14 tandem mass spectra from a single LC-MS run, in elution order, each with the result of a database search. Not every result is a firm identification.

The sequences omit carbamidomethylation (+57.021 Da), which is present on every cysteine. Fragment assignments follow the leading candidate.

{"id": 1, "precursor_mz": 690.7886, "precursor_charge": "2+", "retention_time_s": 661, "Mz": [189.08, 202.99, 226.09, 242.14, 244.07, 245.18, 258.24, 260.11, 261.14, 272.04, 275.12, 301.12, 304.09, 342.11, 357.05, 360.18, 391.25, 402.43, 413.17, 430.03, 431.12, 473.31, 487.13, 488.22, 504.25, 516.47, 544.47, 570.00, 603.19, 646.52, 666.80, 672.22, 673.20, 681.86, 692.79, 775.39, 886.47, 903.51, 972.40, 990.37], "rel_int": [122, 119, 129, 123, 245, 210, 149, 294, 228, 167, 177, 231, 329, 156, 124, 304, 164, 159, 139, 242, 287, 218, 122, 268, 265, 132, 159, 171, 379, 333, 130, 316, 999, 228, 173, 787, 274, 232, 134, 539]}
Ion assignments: 275.12 [y2+ +QK]; 488.22 [y4+ +NV]; 603.19 [y5+ +N(deam)]; 775.39 [y7+ +GD]; 903.51 [y8+ +Q]; 990.37 [y9+ +S]; 189.08 [b2+ +MG]; 304.09 [b3+ +D]; 972.40 [y9-H2O+]; 681.86 [prec-H2O++]
Best match: MGDSSQGDN(deam)NVQK (likely); or MGDSSQGDNN(deam)VQK (long shot)
Localization is not certain.

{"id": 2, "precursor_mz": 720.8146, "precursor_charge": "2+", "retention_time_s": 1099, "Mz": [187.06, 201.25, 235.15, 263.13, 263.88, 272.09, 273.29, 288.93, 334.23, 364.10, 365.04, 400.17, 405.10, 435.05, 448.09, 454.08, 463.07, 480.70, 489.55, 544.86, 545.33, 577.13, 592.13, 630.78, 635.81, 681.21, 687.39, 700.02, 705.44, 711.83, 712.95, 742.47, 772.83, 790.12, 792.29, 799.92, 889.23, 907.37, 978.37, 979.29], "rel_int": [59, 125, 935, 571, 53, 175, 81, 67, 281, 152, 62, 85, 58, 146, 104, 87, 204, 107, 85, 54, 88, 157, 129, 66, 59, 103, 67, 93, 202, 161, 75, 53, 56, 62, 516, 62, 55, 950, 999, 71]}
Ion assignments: 448.09 [y4+]; 577.13 [y5+ +E]; 705.44 [y6+ +Q]; 792.29 [y7+ +S]; 907.37 [y8+ +N(deam)]; 454.08 [y8++]; 978.37 [y9+ +A]; 489.55 [y9++]; 263.13 [b2+ +VY]; 334.23 [b3+ +A]; 463.07 [b4+ +E]; 272.09 [y2-H2O+]; 687.39 [y6-H2O+]; 889.23 [y8-H2O+]; 480.70 [y9-H2O++]; 545.33 [y10-H2O++]; 235.15 [a2+]; 435.05 [a4+]; 711.83 [prec-H2O++]; 979.29 [y9+ isotope]
Best match: VYAEAN(deam)SQESADR (near certain)
Theoretical neutral mass: 1439.6165 Da; Residues the ladder does not order: V1-Y2, S10-R13

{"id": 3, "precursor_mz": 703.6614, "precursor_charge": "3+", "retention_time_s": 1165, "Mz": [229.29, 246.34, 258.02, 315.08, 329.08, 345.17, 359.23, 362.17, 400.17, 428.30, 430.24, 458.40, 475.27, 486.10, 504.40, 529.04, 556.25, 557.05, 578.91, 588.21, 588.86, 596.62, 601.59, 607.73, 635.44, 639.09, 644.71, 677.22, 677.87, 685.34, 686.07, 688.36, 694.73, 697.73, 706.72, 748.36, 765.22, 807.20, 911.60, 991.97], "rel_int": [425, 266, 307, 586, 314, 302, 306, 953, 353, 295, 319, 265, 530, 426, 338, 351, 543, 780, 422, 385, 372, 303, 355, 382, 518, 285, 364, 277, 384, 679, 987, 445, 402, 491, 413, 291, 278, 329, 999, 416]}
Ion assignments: no assignments
Best match: not identified

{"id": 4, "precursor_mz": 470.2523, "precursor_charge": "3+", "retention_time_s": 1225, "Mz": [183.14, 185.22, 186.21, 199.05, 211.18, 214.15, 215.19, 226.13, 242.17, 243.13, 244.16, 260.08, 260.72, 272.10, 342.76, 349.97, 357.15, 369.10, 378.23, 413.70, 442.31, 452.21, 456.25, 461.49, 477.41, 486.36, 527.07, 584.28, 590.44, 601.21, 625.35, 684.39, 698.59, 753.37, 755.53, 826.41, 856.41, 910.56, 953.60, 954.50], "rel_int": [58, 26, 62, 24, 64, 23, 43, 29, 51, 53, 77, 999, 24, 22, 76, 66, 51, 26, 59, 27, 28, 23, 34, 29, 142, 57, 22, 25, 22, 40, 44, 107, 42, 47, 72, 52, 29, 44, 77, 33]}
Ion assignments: 244.16 [y2+ +PK]; 486.36 [y4+ +NK]; 601.21 [y5+ +N(deam)]; 349.97 [y6++ +P]; 755.53 [y7+ +G]; 378.23 [y7++]; 856.41 [y8+ +T]; 953.60 [y9+ +P]; 477.41 [y9++]; 527.07 [y10++ +V]; 243.13 [b2+ +IE]; 357.15 [b3+ +N]; 456.25 [b4+ +V]; 215.19 [a2+]; 954.50 [y9+ isotope]
Best match: IENVPTGPN(deam)NKPK (likely); or IENVPTGPNN(deam)KPK (long shot)
Localization is not certain.

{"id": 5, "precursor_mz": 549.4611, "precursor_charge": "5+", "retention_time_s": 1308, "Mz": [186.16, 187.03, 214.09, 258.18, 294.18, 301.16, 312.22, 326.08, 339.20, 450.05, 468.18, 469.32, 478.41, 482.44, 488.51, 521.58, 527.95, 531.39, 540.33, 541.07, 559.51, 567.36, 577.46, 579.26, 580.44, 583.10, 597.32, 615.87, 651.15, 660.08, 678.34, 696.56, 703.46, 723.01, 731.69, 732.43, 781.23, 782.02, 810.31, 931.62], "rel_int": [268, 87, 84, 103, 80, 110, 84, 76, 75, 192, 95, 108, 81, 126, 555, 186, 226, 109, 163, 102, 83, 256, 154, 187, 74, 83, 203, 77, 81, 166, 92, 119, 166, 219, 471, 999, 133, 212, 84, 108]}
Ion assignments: 478.41 [y4+]; 567.36 [y10++]; 703.46 [y13++ +SGK]; 731.69 [y14++ +G]; 488.51 [y14+++]; 781.23 [y15++ +V]; 521.58 [y15+++]; 559.51 [y16+++ +N]; 583.10 [y17+++ +A]; 931.62 [y18++ +D]; 468.18 [b4+]; 597.32 [b5+ +E]; 810.31 [b7+ +VN]; 186.16 [y2-H2O+]; 723.01 [y14-H2O++]; 579.26 [b5-H2O+]; 678.34 [b6-H2O+]; 312.22 [a3+]; 580.44 [b5-H2O+ isotope]
Best match: EPIQEVNADANVGSGKPGEENEHHGK at M+1 (near certain)
Theoretical neutral mass: 2741.2641 Da; Residues the ladder does not order: E1-Q4, V6-N7, S14-K16, P17-E22, H23-K26

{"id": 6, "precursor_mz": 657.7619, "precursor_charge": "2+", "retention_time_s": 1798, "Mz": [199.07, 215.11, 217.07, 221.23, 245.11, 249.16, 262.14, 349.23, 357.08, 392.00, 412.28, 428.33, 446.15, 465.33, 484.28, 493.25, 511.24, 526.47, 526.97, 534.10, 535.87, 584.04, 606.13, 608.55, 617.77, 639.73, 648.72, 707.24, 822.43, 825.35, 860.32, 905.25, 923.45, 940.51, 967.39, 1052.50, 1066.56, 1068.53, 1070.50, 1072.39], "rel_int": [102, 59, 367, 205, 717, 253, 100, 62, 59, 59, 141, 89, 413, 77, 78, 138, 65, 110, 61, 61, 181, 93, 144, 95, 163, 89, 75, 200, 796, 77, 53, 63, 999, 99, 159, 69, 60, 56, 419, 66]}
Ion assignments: 262.14 [y2+ +DK]; 349.23 [y3+ +S]; 446.15 [y4+ +P]; 606.13 [y5+ +C]; 707.24 [y6+ +T]; 822.43 [y7+ +N(deam)]; 923.45 [y8+ +T]; 1070.50 [y9+ +F]; 535.87 [y9++]; 245.11 [b2+ +DE]; 392.00 [b3+ +F]; 493.25 [b4+ +T]; 428.33 [y4-H2O+]; 905.25 [y8-H2O+]; 1052.50 [y9-H2O+]; 526.97 [y9-H2O++]; 217.07 [a2+]; 465.33 [a4+]; 648.72 [prec-H2O++]
Best match: DEFTN(deam)TCPSDK (near certain)
Theoretical neutral mass: 1313.5082 Da; Residues the ladder does not order: D1-E2, D10-K11

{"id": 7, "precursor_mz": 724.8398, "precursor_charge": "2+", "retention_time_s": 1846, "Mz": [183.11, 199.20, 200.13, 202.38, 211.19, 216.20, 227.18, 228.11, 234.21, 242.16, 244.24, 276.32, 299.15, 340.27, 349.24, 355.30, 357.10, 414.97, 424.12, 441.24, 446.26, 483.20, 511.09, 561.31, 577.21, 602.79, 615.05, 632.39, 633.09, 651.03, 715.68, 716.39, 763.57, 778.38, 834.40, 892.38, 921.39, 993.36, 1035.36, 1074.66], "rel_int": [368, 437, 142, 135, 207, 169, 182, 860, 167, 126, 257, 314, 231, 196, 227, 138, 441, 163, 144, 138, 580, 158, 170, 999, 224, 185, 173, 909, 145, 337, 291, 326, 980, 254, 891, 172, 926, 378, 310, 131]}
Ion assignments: 276.32 [y2+ +EK]; 446.26 [y4+ +GI]; 561.31 [y5+ +N(deam)]; 632.39 [y6+ +A]; 763.57 [y7+ +M]; 834.40 [y8+ +A]; 921.39 [y9+ +S]; 1035.36 [y10+ +N]; 228.11 [b2+ +LN]; 357.10 [b3+ +E]; 615.05 [b6+ +GNS]; 211.19 [b2-NH3+]; 340.27 [b3-NH3+]; 511.09 [b5-NH3+]; 715.68 [prec-H2O++]
Best match: LNEGNSAMAN(deam)GIEK (near certain)
Theoretical neutral mass: 1447.6613 Da; Residues the ladder does not order: L1-N2, G11-I12, E13-K14

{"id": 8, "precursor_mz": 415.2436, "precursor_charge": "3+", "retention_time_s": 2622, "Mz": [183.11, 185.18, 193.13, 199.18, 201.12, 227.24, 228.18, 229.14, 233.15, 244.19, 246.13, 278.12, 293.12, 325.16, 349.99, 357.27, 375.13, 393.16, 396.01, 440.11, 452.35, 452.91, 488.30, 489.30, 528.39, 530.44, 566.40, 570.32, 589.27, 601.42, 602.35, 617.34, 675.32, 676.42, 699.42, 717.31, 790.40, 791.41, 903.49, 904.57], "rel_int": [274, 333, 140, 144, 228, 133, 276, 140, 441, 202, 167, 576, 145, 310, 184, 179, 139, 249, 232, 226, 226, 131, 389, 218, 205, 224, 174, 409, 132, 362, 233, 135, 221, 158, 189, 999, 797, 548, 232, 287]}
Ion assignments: 244.19 [y2+ +PK]; 528.39 [y4+ +QR]; 675.32 [y5+ +F]; 790.40 [y6+ +N(deam)]; 396.01 [y6++]; 903.49 [y7+ +I]; 452.35 [y7++]; 530.44 [y9++ +GV]; 185.18 [b2+ +LA]; 699.42 [b7-NH3+]
Best match: LAGVIN(deam)FQRPK (very likely)
Theoretical neutral mass: 1242.7085 Da; Residues the ladder does not order: L1-A2, G3-V4, Q8-R9, P10-K11

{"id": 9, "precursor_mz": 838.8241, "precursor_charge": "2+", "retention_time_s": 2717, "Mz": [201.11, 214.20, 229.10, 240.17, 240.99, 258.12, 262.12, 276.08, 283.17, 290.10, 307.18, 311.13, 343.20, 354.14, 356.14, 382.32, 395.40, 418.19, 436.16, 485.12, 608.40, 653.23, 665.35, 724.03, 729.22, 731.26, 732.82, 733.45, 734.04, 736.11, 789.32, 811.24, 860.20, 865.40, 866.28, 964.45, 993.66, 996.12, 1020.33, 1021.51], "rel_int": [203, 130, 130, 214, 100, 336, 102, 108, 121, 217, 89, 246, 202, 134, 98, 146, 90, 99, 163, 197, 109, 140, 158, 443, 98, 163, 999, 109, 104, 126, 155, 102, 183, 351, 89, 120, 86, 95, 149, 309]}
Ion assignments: 276.08 [y2+ +EQ]; 436.16 [y3+ +C]; 811.24 [y6+ +MDE]; 214.20 [b3+ +AAA]; 311.13 [b4+ +P]; 382.32 [b5+ +A]; 608.40 [b7+ +PE]; 258.12 [y2-H2O+]; 418.19 [y3-H2O+]; 283.17 [a4+]; 354.14 [a5+]
Best match: AAAPAPEEEMDECEQ (near certain)
Theoretical neutral mass: 1675.6342 Da; Cleavage: one end was not made by the enzyme; Residues the ladder does not order: P6-E7, M10-E12, E14-Q15

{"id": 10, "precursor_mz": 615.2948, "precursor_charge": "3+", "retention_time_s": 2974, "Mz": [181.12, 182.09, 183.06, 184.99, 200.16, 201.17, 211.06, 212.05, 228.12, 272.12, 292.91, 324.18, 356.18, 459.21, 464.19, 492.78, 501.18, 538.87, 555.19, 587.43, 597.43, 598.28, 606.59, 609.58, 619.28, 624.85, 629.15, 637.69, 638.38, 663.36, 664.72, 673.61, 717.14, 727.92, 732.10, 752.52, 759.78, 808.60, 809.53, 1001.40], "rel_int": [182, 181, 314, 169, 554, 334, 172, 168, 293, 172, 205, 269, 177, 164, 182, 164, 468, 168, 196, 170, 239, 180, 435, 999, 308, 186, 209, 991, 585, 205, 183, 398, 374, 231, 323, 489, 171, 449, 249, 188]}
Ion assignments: 459.21 [y3+ +HFR]; 619.28 [y4+ +C]; 732.10 [y5+ +L]; 538.87 [y8++ +DNN(deam)]; 637.69 [y10++ +PT]; 673.61 [y11++ +A]; 717.14 [y12++ +S]; 752.52 [y13++ +A]; 808.60 [y14++ +L]; 228.12 [b2+ +QV]; 211.06 [b2-NH3+]; 324.18 [b3-NH3+]; 200.16 [a2+]; 609.58 [prec-H2O+++]
Best match: QVLASAPTDNN(deam)LCHFR (toss-up); or QVLASAPTDN(deam)NLCHFR (toss-up)
Localization is not certain.

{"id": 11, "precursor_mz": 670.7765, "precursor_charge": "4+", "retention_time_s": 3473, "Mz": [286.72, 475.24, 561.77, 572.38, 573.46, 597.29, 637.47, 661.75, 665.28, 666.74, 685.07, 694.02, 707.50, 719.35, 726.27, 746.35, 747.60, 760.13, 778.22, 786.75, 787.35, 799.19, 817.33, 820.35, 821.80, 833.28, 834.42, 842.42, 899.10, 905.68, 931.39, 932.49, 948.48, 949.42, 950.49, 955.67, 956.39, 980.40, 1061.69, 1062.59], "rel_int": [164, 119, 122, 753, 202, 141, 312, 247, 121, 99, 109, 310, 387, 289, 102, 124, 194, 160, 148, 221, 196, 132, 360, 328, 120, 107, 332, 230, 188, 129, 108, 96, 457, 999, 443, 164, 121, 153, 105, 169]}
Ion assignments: 637.47 [y11++]; 694.02 [y12++ +L]; 786.75 [y13++ +W]; 597.29 [b5+]; 760.13 [b6+ +Y]; 817.33 [b7+ +G]; 980.40 [b8+ +Y]
Best match: DHSPCYGYQWLSEEHQDAYHSA (very likely)
Theoretical neutral mass: 2679.0721 Da; Cleavage: one end was not made by the enzyme; Residues the ladder does not order: D1-C5, S12-A22

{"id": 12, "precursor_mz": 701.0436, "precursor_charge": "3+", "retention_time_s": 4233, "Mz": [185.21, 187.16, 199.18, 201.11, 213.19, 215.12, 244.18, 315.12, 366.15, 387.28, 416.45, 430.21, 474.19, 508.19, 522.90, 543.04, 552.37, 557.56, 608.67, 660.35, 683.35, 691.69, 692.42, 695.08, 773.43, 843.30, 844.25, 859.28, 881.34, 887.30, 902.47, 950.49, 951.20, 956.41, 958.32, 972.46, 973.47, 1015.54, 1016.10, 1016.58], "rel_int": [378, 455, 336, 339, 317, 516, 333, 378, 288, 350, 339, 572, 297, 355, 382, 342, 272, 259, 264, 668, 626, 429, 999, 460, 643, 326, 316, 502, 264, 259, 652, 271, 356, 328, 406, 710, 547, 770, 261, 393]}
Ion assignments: 416.45 [y3+ +LRK]; 660.35 [y5+ +ED]; 773.43 [y6+ +L]; 902.47 [y7+ +E]; 1015.54 [y8+ +L]; 508.19 [y8++]; 474.19 [b4+]; 366.15 [b6++ +EQ]; 859.28 [b7+ +Q]; 430.21 [b7++]; 972.46 [b8+ +L]; 843.30 [b14++]; 387.28 [b3+ or y6++]; 543.04 [y13+++ or b9++]; 695.08 [prec-H2O+++]; 973.47 [b8+ isotope]
Best match: KEESEQQLILELEDLRK at M+1 (near certain)
Theoretical neutral mass: 2099.1110 Da; Residues the ladder does not order: K1-S4, E5-Q6, E13-D14, L15-K17

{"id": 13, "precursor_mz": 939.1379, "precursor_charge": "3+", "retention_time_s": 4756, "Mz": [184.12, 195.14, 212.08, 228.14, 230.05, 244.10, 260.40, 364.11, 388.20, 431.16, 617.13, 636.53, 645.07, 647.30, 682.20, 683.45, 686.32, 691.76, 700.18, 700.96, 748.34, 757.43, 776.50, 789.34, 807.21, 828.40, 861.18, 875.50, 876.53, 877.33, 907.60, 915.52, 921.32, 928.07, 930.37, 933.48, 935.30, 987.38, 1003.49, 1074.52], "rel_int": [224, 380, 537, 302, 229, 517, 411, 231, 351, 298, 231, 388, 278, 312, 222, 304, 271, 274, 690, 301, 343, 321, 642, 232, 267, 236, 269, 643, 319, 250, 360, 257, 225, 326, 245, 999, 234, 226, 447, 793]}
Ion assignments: 388.20 [y3+ +QLK]; 647.30 [y5+ +QM]; 776.50 [y6+ +E]; 875.50 [y7+ +V]; 1003.49 [y8+ +Q]; 1074.52 [y9+ +A]; 935.30 [y16++]; 212.08 [b2+ +NP]; 636.53 [b11++]; 700.18 [b12++ +Q]; 807.21 [b14++ +LT]; 930.37 [b8-NH3+]; 184.12 [a2+]; 691.76 [b12-NH3++ or b12-H2O++]; 828.40 [y14-NH3++ or y14-H2O++]; 933.48 [prec-H2O+++]; 876.53 [y7+ isotope]
Best match: NPSTN(deam)FREPVQQLTQAQVEQMQLK (toss-up); or NPSTNFR(cit)EPVQQLTQAQVEQMQLK (long shot); or NPSTNFREPVQ(deam)QLTQAQVEQMQLK (long shot)
Localization is not certain.

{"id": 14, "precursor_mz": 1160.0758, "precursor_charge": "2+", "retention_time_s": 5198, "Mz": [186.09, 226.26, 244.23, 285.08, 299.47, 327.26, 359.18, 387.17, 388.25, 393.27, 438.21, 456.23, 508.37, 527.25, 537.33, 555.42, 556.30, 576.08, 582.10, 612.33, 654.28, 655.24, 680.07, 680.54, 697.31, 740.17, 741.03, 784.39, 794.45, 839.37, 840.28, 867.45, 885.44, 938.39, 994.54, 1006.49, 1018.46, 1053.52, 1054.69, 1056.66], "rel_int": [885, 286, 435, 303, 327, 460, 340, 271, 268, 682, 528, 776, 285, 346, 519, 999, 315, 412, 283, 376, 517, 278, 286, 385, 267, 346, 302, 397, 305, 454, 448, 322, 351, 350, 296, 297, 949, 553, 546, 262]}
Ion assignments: 393.27 [y3+ +FAR]; 508.37 [y4+ +D]; 784.39 [y6+ +YI]; 1053.52 [y9+ +PTA]; 1018.46 [y19++]; 186.09 [b2+ +AN]; 285.08 [b3+ +V]; 839.37 [b9+]; 938.39 [b10+ +V]
Best match: ANVPAGTEVVCAPPTAYIDFAR (very likely)
Theoretical neutral mass: 2318.1365 Da; Cleavage: one end was not made by the enzyme; Residues the ladder does not order: A1-N2, P4-V9, C11-P13, P14-A16, Y17-I18, F20-R22

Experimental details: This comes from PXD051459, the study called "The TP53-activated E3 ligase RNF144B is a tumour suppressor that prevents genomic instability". Sample organism: Mus musculus. Conditions of this sample: material: oncogene-expressing (E1A, HRas G12V) mouse embryonic fibroblasts; genotype: Rnf144b knockdown (shRNA); medium: DMEM with 10% FBS. The enzyme used for digestion was trypsin. Spectra from Orbitrap Eclipse, fragmentation method HCD. Low-resolution MS/MS; allow 0.5 m/z on fragment masses.